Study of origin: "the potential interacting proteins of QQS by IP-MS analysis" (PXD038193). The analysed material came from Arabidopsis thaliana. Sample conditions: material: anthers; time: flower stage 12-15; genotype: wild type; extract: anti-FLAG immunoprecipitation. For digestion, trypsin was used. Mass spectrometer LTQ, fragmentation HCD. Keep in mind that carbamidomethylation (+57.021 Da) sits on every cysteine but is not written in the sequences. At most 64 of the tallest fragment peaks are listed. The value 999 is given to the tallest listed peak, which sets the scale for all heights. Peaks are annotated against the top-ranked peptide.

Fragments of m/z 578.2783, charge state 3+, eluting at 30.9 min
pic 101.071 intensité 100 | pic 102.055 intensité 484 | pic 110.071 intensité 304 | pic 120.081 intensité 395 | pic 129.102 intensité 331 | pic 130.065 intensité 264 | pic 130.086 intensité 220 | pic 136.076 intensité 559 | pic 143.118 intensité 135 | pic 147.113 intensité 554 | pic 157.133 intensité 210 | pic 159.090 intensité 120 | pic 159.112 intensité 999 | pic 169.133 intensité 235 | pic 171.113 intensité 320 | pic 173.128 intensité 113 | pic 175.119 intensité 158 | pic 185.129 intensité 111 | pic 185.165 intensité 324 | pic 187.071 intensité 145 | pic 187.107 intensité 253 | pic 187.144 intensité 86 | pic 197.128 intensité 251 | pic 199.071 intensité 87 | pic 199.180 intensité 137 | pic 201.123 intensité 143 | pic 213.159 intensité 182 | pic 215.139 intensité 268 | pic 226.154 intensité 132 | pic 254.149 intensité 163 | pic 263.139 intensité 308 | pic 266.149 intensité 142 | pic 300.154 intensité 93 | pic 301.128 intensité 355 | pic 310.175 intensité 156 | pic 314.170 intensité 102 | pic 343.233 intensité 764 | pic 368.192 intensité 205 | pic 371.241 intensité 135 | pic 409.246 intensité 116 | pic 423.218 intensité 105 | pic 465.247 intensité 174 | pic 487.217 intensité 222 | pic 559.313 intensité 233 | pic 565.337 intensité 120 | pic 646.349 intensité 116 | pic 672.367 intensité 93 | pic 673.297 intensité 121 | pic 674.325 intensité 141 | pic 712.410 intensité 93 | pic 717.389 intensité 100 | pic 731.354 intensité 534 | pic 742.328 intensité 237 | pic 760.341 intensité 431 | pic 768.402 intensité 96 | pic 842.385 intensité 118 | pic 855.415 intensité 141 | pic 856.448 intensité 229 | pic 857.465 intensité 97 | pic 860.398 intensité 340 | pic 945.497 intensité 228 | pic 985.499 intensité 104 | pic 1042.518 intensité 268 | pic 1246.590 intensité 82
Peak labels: [(147.113, "y(1) +K"), (343.233, "y(3) +PV"), (559.313, "y(5) +SE"), (731.354, "y(7) +GD"), (860.398, "y(8) +E"), (1246.590, "y(11) +WSI"), (187.107, "b(2) +SV"), (760.341, "b(6)"), (129.102, "y(1)-H2O"), (130.086, "y(1)-NH3"), (842.385, "y(8)-H2O"), (742.328, "b(6)-H2O"), (855.415, "b(7)-H2O"), (159.112, "a(2)"), (169.133, "int(PV-CO)"), (173.128, "int(SI-CO)"), (187.071, "int(EG)"), (197.128, "int(PV)"), (201.123, "int(SI)"), (263.139, "int(VY)"), (300.154, "int(IEG)"), (301.128, "int(YH)"), (102.055, "imm E"), (110.071, "imm H"), (136.076, "imm Y"), (159.090, "imm W")]
Candidates, best first:
1. SVYHWSIEGDSEPVK [very high]
Chemical formula: C78H113N19O26
Explained intensity: 57%
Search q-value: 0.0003
Measured neutral mass: 1731.813 Da
Order not shown by the fragments: S1-V2, Y3-H4, W5-S6, G9-D10, S11-E12, P13-V14